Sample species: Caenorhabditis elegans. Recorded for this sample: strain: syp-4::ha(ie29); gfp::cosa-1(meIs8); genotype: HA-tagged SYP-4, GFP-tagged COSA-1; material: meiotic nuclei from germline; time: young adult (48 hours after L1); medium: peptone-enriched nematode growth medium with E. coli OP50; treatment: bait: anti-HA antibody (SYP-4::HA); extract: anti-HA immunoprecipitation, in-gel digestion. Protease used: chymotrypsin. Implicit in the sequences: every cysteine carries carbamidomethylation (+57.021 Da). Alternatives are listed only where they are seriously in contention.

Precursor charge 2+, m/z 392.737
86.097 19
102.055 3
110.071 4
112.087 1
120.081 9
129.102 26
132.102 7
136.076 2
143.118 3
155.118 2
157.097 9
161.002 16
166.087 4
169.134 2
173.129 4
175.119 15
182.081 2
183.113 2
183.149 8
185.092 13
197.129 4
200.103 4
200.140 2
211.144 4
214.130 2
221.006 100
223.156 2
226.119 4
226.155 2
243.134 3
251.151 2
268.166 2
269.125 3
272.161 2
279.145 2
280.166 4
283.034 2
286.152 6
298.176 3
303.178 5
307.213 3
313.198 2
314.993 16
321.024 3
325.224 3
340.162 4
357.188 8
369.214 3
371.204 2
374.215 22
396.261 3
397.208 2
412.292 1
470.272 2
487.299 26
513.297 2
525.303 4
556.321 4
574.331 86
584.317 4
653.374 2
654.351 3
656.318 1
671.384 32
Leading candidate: LPSIAQR 0.98
Modifications: none; Molecular formula: C34H61N11O10; Calculated mass: 783.4603 Da; Explained intensity: 51%; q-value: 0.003; Peptide ends: one end was not made by the enzyme; Residues the ladder does not order: none
Fragment assignments:
ion	m/z
imm L/I	86.097
imm R-NH3	112.087
int. PS-CO	157.097
y_1	175.119
a_2	183.149
int. PS	185.092
int. AQ	200.103
b_2	211.144
int. SIA	272.161
b_3-H2O	280.166
y_2-NH3	286.152
b_3	298.176
y_2	303.178
y_3-NH3	357.188
int. PSIA	369.214
y_3	374.215
y_4-NH3	470.272
y_4	487.299
y_5-H2O	556.321
y_5	574.331
y_6-H2O	653.374
y_6-NH3	654.351
y_6	671.384